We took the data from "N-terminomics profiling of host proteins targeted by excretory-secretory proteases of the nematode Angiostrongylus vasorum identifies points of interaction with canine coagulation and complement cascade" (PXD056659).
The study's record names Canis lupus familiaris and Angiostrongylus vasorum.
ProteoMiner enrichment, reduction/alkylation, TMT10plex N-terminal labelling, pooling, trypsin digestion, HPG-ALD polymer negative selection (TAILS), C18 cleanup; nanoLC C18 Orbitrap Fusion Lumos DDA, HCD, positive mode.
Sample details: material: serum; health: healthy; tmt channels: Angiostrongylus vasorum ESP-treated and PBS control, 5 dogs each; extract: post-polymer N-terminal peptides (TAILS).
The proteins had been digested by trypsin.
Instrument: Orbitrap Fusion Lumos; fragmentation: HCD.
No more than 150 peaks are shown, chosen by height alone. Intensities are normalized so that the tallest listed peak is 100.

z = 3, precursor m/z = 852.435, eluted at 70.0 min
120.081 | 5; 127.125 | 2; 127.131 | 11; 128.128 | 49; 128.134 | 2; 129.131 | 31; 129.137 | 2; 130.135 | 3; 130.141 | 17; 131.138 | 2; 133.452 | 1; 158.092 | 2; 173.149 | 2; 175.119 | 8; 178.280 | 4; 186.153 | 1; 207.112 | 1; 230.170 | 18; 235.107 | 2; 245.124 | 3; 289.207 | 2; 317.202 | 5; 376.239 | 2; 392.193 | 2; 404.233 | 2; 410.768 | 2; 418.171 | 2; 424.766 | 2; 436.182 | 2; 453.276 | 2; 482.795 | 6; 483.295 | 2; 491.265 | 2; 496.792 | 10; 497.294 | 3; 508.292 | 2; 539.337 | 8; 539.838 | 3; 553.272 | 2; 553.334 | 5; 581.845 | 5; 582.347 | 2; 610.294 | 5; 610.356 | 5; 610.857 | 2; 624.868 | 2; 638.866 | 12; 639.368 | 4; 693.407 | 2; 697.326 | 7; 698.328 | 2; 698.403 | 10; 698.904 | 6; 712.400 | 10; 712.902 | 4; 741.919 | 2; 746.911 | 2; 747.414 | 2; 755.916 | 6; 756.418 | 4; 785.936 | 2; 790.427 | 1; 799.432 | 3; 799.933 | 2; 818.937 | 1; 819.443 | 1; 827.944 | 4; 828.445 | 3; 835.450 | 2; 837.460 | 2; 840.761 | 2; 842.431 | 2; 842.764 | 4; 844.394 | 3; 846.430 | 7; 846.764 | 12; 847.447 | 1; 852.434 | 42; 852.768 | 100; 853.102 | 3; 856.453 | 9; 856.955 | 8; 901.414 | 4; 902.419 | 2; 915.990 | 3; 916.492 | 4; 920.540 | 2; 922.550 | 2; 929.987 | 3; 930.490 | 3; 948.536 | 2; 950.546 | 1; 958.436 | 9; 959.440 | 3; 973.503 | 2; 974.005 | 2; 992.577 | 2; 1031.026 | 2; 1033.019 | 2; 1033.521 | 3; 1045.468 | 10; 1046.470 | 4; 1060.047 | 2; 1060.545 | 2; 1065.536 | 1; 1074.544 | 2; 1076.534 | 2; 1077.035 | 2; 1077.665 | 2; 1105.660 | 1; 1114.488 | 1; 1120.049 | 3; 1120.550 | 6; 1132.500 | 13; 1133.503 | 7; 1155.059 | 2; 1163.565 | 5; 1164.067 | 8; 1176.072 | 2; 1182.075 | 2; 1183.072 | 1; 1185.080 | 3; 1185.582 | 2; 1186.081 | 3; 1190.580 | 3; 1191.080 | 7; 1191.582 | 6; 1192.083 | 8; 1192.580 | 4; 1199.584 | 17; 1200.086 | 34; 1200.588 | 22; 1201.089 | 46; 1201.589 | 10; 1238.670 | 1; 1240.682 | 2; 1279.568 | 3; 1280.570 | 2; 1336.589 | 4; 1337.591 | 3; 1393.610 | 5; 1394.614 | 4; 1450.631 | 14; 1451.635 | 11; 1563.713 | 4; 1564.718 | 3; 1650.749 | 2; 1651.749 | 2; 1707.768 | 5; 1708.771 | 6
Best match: [+229.1629]-SSSK[+229.1629]GSIGGGFSSGGFSGGSFSR (weak, 50%); or [+229.1629]-SSSK[+229.1629]GSLGGGFSSGGFSGGSFSR (weak, 50%)
The I/L forms fit the peaks equally well.
Neutral mass: 2554.283 Da
Peak labels (top candidate):
120.081	immonium F
127.125	reporter ion
127.131	reporter ion
128.128	reporter ion
128.134	reporter ion
129.131	reporter ion
129.137	reporter ion
130.135	reporter ion
130.141	reporter ion
131.138	reporter ion
158.092	y1-NH3
175.119	y1
207.112	int(FS-CO)
230.170	intact tag
235.107	int(FS)
245.124	y2-NH3
289.207	a1
317.202	b1
376.239	a2
392.193	y3-NH3
404.233	b2
424.766	b4^2
453.276	b5^2
491.265	b3
496.792	b6^2
497.294	b6^2 isotope
553.272	y5
553.334	b7^2
581.845	b8^2
582.347	b8^2 isotope
610.294	y6
610.356	b9^2
610.857	b9^2 isotope
638.866	b10^2
639.368	b10^2 isotope
697.326	y7
698.328	y7 isotope
712.400	b11^2
712.902	b11^2 isotope
746.911	b12-H2O^2
747.414	b12-H2O^2 isotope
755.916	b12^2
756.418	b12^2 isotope
790.427	b13-H2O^2
799.432	b13^2
799.933	b13^2 isotope
818.937	b14-H2O^2
819.443	b14-H2O^2 isotope
827.944	b14^2
828.445	b14^2 isotope
844.394	y8
846.430	precursor-H2O^3
846.764	precursor-H2O^3 isotope
847.447	b15-H2O^2
852.434	precursor^3
852.768	precursor^3 isotope
853.102	precursor^3 2nd isotope
856.453	b15^2
856.955	b15^2 isotope
901.414	y9
902.419	y9 isotope
929.987	b16^2
930.490	b16^2 isotope
958.436	y10
959.440	y10 isotope
973.503	b17^2
974.005	b17^2 isotope
992.577	b6
1033.019	y20^2
1033.521	y20^2 isotope
1045.468	y11
1046.470	y11 isotope
1065.536	b20-NH3^2
1076.534	y21^2
1077.035	y21^2 isotope
1077.665	a7
1105.660	b7
1114.488	y12-H2O
1120.049	y22^2
1120.550	y22^2 isotope
1132.500	y12
1133.503	y12 isotope
1182.075	b22-H2O^2
1279.568	y13
1280.570	y13 isotope
1336.589	y14
1337.591	y14 isotope
1393.610	y15
1394.614	y15 isotope
1450.631	y16
1451.635	y16 isotope
1563.713	y17
1564.718	y17 isotope
1650.749	y18
1651.749	y18 isotope
1707.768	y19
1708.771	y19 isotope